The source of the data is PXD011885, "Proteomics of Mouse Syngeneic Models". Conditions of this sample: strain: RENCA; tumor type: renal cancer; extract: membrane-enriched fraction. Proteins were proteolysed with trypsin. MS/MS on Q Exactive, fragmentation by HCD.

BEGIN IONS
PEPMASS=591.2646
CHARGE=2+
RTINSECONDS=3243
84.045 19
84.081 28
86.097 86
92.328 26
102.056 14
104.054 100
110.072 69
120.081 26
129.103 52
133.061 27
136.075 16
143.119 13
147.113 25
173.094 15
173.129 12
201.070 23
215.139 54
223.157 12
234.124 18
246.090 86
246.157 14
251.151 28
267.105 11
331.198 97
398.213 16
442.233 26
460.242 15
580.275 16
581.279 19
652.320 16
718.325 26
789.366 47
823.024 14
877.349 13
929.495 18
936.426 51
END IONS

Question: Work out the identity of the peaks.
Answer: 84.045 imm(E-H2O), 84.081 imm(K-NH3), 102.056 imm(E), 104.054 imm(M), 120.081 imm(F), 129.103 y1-H2O, 147.113 y1, 246.090 b2, 331.198 y3, 442.233 y4-H2O, 460.242 y4, 718.325 y6, 789.366 y7, 936.426 y8

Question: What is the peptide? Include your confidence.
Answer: MNFAEEEPSK
Probability: 99%